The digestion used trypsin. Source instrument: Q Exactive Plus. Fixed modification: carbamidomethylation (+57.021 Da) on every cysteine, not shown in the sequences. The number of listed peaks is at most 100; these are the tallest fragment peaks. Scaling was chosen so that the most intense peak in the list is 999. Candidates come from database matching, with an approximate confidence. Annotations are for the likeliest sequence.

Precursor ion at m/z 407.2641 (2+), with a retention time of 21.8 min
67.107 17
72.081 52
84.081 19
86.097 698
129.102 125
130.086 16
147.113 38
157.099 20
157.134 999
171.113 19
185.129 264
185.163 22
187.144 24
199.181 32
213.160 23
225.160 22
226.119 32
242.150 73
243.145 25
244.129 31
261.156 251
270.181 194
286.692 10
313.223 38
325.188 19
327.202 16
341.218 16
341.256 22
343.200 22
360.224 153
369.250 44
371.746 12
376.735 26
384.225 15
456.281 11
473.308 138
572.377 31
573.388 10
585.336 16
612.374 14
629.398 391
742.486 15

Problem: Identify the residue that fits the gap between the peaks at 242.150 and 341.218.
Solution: The gap comes to 99.068. The residue that fits is valine (V), residue mass 99.068.

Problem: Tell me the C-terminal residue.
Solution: It is lysine (K).

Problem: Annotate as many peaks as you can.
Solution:
m/z 147.11: y_1
m/z 261.16: y_2
m/z 360.22: y_3
m/z 473.31: y_4
m/z 572.38: y_5
m/z 286.69: y_5^2+
m/z 629.40: y_6
m/z 742.49: y_7
m/z 371.75: y_7^2+
m/z 185.13: b_2
m/z 242.15: b_3
m/z 341.22: b_4
m/z 129.10: y_1-18
m/z 130.09: y_1-17
m/z 243.15: y_2-18
m/z 244.13: y_2-17
m/z 343.20: y_3-17
m/z 456.28: y_4-17
m/z 612.37: y_6-17
m/z 157.13: a_2
m/z 313.22: a_4
m/z 157.10: internal-GV
m/z 171.11: internal-LG
m/z 185.16: internal-VI-28
m/z 213.16: internal-VI
m/z 270.18: internal-LGV
m/z 327.20: internal-IVN
m/z 369.25: internal-GVIV
m/z 72.08: immonium V
m/z 84.08: immonium K-17
m/z 86.10: immonium L/I

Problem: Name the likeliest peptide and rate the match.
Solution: ALGVIVNK (near certain)

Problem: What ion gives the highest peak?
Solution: Identity of m/z 157.134: a_2 - the first 2 residues (AL), charge 1+, minus CO.

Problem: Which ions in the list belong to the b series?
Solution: b2, b3 and b4.